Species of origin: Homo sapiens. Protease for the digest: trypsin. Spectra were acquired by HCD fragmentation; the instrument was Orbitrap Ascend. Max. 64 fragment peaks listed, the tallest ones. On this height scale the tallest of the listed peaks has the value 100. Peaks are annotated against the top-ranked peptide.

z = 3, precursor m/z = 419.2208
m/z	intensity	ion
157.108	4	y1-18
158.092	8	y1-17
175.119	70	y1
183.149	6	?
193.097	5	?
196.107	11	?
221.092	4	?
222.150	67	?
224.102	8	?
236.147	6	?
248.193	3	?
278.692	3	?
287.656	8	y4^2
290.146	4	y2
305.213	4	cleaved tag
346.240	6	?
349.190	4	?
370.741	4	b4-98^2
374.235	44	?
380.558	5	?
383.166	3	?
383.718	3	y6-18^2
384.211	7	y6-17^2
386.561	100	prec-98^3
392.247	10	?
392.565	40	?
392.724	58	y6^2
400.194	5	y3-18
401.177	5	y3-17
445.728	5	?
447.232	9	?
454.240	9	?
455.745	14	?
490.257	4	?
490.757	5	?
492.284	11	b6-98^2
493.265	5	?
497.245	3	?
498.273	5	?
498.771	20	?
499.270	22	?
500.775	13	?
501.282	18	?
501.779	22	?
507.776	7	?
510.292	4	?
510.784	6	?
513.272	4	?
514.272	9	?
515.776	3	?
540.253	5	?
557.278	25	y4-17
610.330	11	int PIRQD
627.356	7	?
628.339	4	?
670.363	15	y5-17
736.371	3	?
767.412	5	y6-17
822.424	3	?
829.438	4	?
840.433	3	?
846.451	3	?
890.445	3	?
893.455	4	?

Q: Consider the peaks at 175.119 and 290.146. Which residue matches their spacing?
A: Observed difference: 115.027. Matching residue: aspartate (D). Residue mass: 115.027.

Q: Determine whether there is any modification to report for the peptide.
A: Yes. Modification(s): a TMTpro tag on the N-terminus and phosphorylation on S1.

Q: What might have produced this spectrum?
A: {"[+304.2071]-S[+79.9663]PIRQDR": "99%"}

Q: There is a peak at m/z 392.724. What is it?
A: The identity of the m/z 392.724 peak is y6^2: the last 6 residues (PIRQDR), charge 2+.

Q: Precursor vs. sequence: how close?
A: The error is -0.1 ppm, given a calculated m/z of 419.2208.